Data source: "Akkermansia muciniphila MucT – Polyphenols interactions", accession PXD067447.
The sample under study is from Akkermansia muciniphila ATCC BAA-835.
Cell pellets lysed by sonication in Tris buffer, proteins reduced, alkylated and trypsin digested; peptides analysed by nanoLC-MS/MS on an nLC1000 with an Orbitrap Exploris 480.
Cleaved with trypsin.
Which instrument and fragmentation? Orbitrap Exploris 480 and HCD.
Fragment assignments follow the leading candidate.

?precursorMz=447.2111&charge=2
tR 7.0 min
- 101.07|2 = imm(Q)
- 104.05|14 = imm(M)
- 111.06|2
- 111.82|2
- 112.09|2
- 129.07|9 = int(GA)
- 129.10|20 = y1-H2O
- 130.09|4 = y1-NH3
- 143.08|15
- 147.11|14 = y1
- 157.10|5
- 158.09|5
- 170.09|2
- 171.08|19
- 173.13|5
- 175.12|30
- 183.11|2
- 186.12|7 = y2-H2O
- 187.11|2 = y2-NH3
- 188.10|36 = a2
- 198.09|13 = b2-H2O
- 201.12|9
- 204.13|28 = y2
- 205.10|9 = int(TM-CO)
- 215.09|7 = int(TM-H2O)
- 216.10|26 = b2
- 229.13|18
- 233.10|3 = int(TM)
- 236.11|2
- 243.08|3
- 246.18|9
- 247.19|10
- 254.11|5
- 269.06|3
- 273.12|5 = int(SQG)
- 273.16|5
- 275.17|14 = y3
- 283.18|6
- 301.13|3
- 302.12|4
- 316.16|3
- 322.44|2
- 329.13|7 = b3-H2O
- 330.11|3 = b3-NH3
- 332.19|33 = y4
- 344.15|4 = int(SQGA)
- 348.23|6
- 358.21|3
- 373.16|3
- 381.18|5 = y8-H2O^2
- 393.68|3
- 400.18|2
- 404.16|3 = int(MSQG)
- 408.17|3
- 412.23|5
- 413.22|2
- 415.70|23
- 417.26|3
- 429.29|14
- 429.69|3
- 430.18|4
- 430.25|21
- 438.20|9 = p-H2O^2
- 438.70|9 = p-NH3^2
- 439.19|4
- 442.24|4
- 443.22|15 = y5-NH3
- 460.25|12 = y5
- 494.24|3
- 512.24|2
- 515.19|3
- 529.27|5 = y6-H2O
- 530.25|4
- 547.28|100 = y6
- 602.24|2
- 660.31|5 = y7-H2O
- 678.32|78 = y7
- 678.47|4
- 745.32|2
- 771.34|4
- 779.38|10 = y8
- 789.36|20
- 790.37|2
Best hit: NTMSQGAGK (0.99)
Modified residues: none
Chemical formula: C34H60N12O14S
Calculated monoisotopic mass: 892.4073 Da
Intensity explained: 61%
Cleavages seen: 8 of 8
From protein: Tetratricopeptide TPR_2 repeat protein (Amuc_0544, B2UP12)
Position in protein: 996-1004
Neutral mass: 892.408 Da